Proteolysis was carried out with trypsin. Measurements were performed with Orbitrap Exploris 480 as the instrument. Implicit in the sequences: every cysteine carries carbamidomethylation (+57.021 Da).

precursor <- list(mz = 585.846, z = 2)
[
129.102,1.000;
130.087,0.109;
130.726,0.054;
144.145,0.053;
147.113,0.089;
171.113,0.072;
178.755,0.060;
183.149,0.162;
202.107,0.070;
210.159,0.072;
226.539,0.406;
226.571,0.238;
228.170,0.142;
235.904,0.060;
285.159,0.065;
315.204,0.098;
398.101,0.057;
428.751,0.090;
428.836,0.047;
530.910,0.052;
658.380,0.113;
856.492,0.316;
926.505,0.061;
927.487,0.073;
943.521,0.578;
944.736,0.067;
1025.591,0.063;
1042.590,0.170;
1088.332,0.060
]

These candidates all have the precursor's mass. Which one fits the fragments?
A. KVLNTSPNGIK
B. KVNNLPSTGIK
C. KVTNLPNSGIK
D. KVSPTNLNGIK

D fits best. Matched b and y ions: 4 for A, 4 for B, 4 for C and 8 for D.

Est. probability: 99%
Identified fragments: 147.113 -> y1 | 658.380 -> y6 | 856.492 -> y8 | 428.751 -> y8++ | 943.521 -> y9 | 1042.590 -> y10 | 228.170 -> b2 | 315.204 -> b3 | 129.102 -> y1-H2O | 130.087 -> y1-NH3 | 926.505 -> y9-NH3 | 210.159 -> b2-H2O | 171.113 -> internal-GI